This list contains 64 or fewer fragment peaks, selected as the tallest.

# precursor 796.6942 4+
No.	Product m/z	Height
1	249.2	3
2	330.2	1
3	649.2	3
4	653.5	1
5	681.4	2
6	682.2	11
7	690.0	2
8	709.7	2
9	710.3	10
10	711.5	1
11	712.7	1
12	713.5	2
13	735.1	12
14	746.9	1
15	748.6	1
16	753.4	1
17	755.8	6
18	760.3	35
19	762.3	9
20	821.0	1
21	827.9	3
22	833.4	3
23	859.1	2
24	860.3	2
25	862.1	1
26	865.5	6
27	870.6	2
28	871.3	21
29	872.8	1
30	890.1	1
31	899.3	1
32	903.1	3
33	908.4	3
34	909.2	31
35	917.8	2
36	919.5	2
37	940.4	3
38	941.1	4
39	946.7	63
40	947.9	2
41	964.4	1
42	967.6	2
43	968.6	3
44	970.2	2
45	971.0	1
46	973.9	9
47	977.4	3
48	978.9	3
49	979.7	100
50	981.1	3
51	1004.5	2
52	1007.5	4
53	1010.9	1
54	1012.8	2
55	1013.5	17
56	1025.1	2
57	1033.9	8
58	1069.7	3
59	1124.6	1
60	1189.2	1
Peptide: FSILQTKVSPGQKQC(cam)IRGINGPSILLVTE (probable, 90%)
Modified residues: carbamidomethylation on C15 | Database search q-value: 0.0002 | Source protein: Mannose-6-phosphate isomerase (pmi40, O43014) | Residues: 337-365 | Organism: Schizosaccharomyces pombe | Precursor neutral mass: 3182.748 Da | Stretches of unproven order: F1-G11, Q12-G21, P22-V27, T28-E29
Ion assignments: {"249.2": "y2", "871.3": "y8", "946.7": "y26³⁺ or b26³⁺", "1013.5": "y18²⁺"}

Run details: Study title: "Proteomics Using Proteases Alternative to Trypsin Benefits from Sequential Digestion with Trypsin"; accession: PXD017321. Sample organism: Schizosaccharomyces pombe OY26. Sample conditions: strain: oy26; material: whole cell lysate; extract: in-gel digest with GluC. Proteins were proteolysed with Glu-C. The mass spectrometer used was LTQ Orbitrap Elite, with CID as the fragmentation method. Low-resolution MS/MS; allow 0.5 m/z on fragment masses.